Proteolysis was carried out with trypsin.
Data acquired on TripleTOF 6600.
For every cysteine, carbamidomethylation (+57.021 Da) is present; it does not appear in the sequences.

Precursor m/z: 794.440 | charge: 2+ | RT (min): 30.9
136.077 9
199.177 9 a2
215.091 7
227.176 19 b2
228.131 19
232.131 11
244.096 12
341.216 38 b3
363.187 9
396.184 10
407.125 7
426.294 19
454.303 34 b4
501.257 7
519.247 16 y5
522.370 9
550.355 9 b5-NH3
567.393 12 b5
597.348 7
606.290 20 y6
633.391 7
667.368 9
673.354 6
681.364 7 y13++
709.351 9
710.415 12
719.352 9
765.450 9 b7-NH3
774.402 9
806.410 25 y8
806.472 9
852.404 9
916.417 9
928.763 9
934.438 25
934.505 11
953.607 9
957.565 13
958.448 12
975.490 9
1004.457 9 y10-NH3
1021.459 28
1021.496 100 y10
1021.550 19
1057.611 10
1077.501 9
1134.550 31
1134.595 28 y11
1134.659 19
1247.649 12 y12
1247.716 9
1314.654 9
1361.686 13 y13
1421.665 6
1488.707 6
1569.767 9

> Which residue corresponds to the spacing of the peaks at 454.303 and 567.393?
The gap equals 113.090 and corresponds to leucine or isoleucine (L/I), which has a residue mass of 113.084.

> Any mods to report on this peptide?
Modifications to report: none.

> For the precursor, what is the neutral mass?
M = (m/z − 1.00728) × 2 = 1586.865 Da.

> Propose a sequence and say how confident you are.
LLNLISQSLSESAGR
P(correct): 0.99
Alternative assignments: nothing close

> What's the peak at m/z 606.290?
m/z 606.290 is labelled y6, which refers to the last 6 residues (SESAGR), charge 1+.